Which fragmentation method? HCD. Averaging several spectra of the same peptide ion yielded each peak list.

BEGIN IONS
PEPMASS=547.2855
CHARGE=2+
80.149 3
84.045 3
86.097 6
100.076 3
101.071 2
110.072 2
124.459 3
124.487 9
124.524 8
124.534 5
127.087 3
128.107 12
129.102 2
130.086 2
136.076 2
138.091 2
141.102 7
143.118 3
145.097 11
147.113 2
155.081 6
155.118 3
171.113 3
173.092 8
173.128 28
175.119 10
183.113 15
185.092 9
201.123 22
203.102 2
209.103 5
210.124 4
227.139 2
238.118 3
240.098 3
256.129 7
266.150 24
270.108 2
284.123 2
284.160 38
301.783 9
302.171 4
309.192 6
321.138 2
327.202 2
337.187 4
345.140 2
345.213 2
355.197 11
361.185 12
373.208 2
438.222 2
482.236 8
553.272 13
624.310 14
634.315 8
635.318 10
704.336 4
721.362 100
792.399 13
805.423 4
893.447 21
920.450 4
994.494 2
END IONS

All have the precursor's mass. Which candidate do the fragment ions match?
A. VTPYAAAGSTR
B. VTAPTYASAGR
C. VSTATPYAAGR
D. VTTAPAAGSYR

D. Totals of matched b and y ions: 4 for A, 6 for B, 3 for C and 12 for D.

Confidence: 0.99
Annotation:
ion	m/z
imm Y	136.076
int(TA-CO)	145.097
int(TA-H2O)	155.081
int(TA)	173.092
a2	173.128
y1	175.119
b2-H2O	183.113
int(TT-H2O)	185.092
b2	201.123
int(TT)	203.102
b3-H2O	284.160
b3	302.171
a4	345.213
b4-H2O	355.197
y7(2+)	361.185
b4	373.208
y9-H2O(2+)	438.222
y4	482.236
y5	553.272
y6	624.310
y7-NH3	704.336
y7	721.362
y8	792.399
y9	893.447
y10	994.494